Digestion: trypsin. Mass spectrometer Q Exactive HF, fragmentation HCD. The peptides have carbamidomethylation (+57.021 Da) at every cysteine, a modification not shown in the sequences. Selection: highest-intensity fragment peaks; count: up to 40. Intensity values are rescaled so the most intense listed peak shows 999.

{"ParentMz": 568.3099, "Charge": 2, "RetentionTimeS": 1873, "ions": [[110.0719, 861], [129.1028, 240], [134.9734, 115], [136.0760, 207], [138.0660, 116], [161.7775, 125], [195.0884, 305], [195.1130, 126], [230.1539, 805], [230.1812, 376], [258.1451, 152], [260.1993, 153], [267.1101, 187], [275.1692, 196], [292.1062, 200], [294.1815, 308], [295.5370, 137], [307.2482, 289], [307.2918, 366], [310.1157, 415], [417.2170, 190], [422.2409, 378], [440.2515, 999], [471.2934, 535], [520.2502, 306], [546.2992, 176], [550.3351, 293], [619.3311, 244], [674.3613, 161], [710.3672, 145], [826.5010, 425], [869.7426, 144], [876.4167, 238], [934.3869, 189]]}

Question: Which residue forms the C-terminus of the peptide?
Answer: That is lysine (K).

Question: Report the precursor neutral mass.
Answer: 1134.605 Da, i.e. (m/z − 1.00728) × 2.

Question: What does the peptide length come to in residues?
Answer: Residues: 10.

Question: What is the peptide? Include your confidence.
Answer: HGDPLVQELK
Reliability: 0.99

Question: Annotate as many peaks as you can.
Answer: 110.0719: immonium H, 129.1028: y1-H2O, 195.0884: b2, 260.1993: y2, 292.1062: b3-H2O, 310.1157: b3, 520.2502: b5, 619.3311: b6, 826.5010: y7, 876.4167: b8